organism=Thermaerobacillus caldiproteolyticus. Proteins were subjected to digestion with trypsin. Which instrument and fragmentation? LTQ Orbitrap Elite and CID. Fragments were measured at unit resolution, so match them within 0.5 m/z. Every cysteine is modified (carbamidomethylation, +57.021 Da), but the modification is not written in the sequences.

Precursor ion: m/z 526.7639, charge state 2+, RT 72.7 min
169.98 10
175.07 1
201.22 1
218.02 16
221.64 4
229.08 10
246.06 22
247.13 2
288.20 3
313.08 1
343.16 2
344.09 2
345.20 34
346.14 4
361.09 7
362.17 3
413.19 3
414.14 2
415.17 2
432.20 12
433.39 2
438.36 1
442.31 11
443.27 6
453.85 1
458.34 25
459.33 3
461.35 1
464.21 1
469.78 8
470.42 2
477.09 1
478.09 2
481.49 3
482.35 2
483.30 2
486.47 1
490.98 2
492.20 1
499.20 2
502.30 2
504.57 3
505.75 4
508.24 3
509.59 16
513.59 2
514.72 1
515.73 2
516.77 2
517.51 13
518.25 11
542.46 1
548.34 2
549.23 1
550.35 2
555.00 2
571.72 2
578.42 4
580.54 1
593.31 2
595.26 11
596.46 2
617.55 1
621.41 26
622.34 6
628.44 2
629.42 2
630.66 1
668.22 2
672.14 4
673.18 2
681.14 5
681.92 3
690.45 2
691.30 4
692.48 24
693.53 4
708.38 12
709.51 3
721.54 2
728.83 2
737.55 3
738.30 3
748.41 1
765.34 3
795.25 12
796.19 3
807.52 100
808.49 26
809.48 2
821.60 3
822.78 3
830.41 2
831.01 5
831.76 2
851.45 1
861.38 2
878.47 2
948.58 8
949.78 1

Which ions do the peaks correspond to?
y2 +LR 288.20; y3 +G 345.20; y4 +I 458.34; y5 +Y 621.41; y6 +A 692.48; y7 +D 807.52; y8++ +M 469.78; b2 +NM 246.06; b3 +D 361.09; b4 +A 432.20; b5 +Y 595.26; b6 +I 708.38; b7 +G 765.34; b8 +L 878.47; b2-NH3 229.08; b3-NH3 344.09; b4-NH3 415.17; b6-NH3 691.30; a2 218.02; b4 isotope 433.39; y4 isotope 459.33; b5 isotope 596.46; y5 isotope 622.34; y6 isotope 693.53; b6 isotope 709.51; y7 isotope 808.49

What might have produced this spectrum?
NMDAYIGLR (99%)

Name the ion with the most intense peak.
Ion: y7. m/z: 807.52. Corresponds to the last 7 residues (DAYIGLR), charge 1+.

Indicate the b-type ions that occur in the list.
b2, b3, b4, b5, b6, b7 and b8.

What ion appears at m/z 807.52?
m/z 807.52 is assigned as y7, that is, the last 7 residues (DAYIGLR), charge 1+.